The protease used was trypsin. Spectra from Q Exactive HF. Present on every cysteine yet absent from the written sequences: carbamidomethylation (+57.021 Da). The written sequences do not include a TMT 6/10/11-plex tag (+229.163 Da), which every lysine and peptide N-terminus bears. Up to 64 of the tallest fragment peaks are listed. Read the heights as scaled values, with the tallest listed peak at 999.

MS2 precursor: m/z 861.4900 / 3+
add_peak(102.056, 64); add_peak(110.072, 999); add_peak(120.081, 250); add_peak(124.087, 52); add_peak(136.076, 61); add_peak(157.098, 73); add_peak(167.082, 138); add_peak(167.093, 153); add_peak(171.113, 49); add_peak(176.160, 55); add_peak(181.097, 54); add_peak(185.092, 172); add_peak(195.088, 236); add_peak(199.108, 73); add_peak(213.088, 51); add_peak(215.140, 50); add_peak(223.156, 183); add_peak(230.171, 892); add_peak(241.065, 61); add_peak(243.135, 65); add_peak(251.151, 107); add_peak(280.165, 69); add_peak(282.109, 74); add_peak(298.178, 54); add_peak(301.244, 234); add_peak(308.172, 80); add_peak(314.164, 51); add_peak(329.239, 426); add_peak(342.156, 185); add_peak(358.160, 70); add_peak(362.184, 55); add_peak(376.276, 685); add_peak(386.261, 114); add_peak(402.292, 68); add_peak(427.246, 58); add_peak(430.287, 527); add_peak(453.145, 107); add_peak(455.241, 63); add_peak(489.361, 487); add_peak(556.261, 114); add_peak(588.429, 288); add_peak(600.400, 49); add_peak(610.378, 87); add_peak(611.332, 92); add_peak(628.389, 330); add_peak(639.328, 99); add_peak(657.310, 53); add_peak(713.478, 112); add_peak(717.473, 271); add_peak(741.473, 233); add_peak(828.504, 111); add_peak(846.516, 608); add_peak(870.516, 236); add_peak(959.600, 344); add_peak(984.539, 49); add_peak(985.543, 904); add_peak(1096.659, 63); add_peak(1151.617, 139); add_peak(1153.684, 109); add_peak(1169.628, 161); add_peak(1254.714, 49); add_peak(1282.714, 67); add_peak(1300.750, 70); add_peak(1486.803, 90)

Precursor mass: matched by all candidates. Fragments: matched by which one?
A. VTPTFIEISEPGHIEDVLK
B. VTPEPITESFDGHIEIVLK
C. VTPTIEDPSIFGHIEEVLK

Option C. Matches among the b and y ions: 6 for A, 5 for B and 18 for C.

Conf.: 0.99
Ions assigned:
ion	m/z
immonium E	102.056
immonium H	110.072
immonium F	120.081
internal-PS-CO	157.098
internal-PS-H2O	167.082
internal-GH-CO	167.093
internal-TP-CO	171.113
internal-TP-H2O	181.097
internal-PS	185.092
internal-GH	195.088
internal-TP	199.108
internal-DP	213.088
internal-TI	215.140
internal-HI-CO	223.156
tag ion	230.171
internal-IE	243.135
internal-HI	251.151
internal-PSI-H2O	280.165
internal-PSI	298.178
a(1)	301.244
internal-GHI	308.172
b(1)	329.239
internal-FGH	342.156
internal-IED	358.160
y(1)	376.276
a(2)	402.292
b(2)	430.287
internal-IFGH	455.241
y(2)	489.361
internal-PTIED	556.261
y(3)	588.429
b(4)-H2O	610.378
b(4)	628.389
internal-PSIFGH	639.328
a(5)	713.478
y(4)	717.473
b(5)	741.473
y(5)-H2O	828.504
y(5)	846.516
b(6)	870.516
y(6)	959.600
b(7)	985.543
y(7)	1096.659
b(9)-H2O	1151.617
y(8)	1153.684
b(9)	1169.628
a(10)	1254.714
b(10)	1282.714
y(9)	1300.750
b(12)	1486.803